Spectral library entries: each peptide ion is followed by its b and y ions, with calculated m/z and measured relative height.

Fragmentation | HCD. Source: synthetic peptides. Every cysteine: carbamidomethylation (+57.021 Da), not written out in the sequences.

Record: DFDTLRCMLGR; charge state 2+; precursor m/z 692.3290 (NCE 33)
mass=1209.539;height=6 "b(10)"
mass=1152.518;height=5 "b(9)"
mass=1039.434;height=3 "b(8)"
mass=908.393;height=3 "b(7)"
mass=748.362;height=6 "b(6)"
mass=636.296;height=10 "y(5)"
mass=634.816;height=100 "y(10)^2"
mass=561.281;height=7 "y(9)^2"
mass=503.768;height=91 "y(8)^2"
mass=479.177;height=4 "b(4)"
mass=453.244;height=5 "y(7)^2"
mass=378.130;height=5 "b(3)"
mass=345.224;height=5 "y(3)"
mass=263.103;height=10 "b(2)"
mass=232.140;height=5 "y(2)"
mass=175.119;height=24 "y(1)"

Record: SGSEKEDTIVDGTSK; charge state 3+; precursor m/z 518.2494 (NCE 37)
mass=1064.511;height=5 "y(10)"
mass=947.432;height=7 "b(9)"
mass=834.348;height=37 "b(8)"
mass=820.441;height=5 "y(8)"
mass=733.300;height=18 "b(7)"
mass=719.393;height=13 "y(7)"
mass=606.309;height=100 "y(6)"
mass=596.806;height=7 "y(11)^2"
mass=507.241;height=67 "y(5)"
mass=489.230;height=19 "b(5)"
mass=474.219;height=8 "b(9)^2"
mass=392.214;height=51 "y(4)"
mass=361.135;height=7 "b(4)"
mass=335.193;height=11 "y(3)"
mass=234.145;height=38 "y(2)"
mass=232.093;height=6 "b(3)"
mass=147.113;height=27 "y(1)"
mass=145.061;height=18 "b(2)"

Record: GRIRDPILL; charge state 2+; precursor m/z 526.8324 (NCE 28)
mass=839.535;height=13 "y(7)"
mass=808.479;height=4 "b(7)"
mass=726.451;height=2 "y(6)"
mass=598.342;height=100 "b(5)"
mass=570.350;height=2 "y(5)"
mass=483.315;height=4 "b(4)"
mass=461.285;height=49 "b(8)^2"
mass=455.323;height=87 "y(4)"
mass=404.743;height=18 "b(7)^2"
mass=358.270;height=2 "y(3)"
mass=348.201;height=2 "b(6)^2"
mass=299.675;height=88 "b(5)^2"
mass=245.186;height=33 "y(2)"
mass=214.130;height=6 "b(2)"
mass=132.102;height=12 "y(1)"

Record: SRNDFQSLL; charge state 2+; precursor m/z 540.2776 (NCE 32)
mass=948.453;height=25 "b(8)"
mass=835.369;height=100 "b(7)"
mass=748.337;height=52 "b(6)"
mass=620.279;height=38 "b(5)"
mass=474.730;height=1 "b(8)^2"
mass=473.210;height=35 "b(4)"
mass=418.188;height=18 "b(7)^2"
mass=374.672;height=9 "b(6)^2"
mass=358.183;height=2 "b(3)"
mass=332.218;height=3 "y(3)"
mass=310.643;height=6 "b(5)^2"
mass=245.186;height=19 "y(2)"
mass=244.140;height=2 "b(2)"
mass=132.102;height=23 "y(1)"

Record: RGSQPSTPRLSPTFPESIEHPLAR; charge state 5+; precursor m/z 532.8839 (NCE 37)
mass=1151.582;height=2 "b(21)^2"
mass=1148.606;height=6 "y(10)"
mass=1051.553;height=15 "y(9)"
mass=1034.526;height=2 "b(19)^2"
mass=925.500;height=1 "y(16)^2"
mass=922.510;height=33 "y(8)"
mass=835.478;height=10 "y(7)"
mass=756.900;height=11 "b(14)^2"
mass=722.394;height=36 "y(6)"
mass=714.353;height=8 "b(7)"
mass=712.380;height=2 "y(19)^3"
mass=683.369;height=52 "y(18)^3"
mass=683.365;height=52 "b(13)^2"
mass=648.341;height=6 "y(11)^2"
mass=632.841;height=2 "b(12)^2"
mass=613.305;height=4 "b(6)"
mass=593.352;height=49 "y(5)"
mass=584.315;height=35 "b(11)^2"
mass=574.807;height=45 "y(10)^2"
mass=565.302;height=2 "y(15)^3"
mass=540.799;height=3 "b(10)^2"
mass=526.280;height=15 "y(9)^2"
mass=526.273;height=15 "b(5)"
mass=484.257;height=9 "b(9)^2"
mass=466.245;height=1 "y(12)^3"
mass=461.759;height=21 "y(8)^2"
mass=456.293;height=100 "y(4)"
mass=432.563;height=1 "y(11)^3"
mass=429.220;height=44 "b(4)"
mass=418.243;height=4 "y(7)^2"
mass=383.540;height=24 "y(10)^3"
mass=361.701;height=5 "y(6)^2"
mass=359.240;height=10 "y(3)"
mass=308.175;height=1 "y(8)^3"
mass=307.156;height=3 "b(6)^2"
mass=301.162;height=9 "b(3)"
mass=297.180;height=10 "y(5)^2"
mass=263.640;height=1 "b(5)^2"
mass=246.156;height=8 "y(2)"
mass=228.650;height=16 "y(4)^2"
mass=215.114;height=2 "b(4)^2"
mass=214.130;height=3 "b(2)"
mass=175.119;height=15 "y(1)"